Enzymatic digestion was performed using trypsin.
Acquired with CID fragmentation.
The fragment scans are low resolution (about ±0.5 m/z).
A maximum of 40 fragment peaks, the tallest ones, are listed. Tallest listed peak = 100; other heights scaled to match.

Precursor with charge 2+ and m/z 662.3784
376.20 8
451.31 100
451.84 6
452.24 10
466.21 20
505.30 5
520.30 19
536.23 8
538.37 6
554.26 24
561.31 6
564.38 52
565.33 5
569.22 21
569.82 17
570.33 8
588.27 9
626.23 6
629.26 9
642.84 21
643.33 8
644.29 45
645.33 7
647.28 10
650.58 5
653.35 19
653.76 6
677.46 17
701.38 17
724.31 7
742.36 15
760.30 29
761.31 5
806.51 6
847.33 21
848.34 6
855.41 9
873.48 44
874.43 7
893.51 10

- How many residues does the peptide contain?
  Peptide length = 9 residues.

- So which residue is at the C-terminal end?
  K = lysine.

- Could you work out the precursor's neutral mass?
  First m/z − 1.00728, then × 2: 1322.742 Da.

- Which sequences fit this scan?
  MADLSELLK(tmtpro), 99%

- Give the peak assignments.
  451.31 -> y1, 561.31 -> y7 2+, 564.38 -> y2, 565.33 -> y2 isotope, 629.26 -> b6-H2O, 647.28 -> b6, 653.35 -> prec-H2O 2+, 677.46 -> y3, 742.36 -> b7-H2O, 760.30 -> b7, 761.31 -> b7 isotope, 806.51 -> y4, 855.41 -> b8-H2O, 873.48 -> b8, 874.43 -> b8 isotope, 893.51 -> y5

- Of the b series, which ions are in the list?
  b6, b7 and b8.

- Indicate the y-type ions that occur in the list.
  y1, y2, y3, y4, y5 and y7.

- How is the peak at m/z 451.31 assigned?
  m/z 451.31 is due to y1, that is, the last residue (K), charge 1+.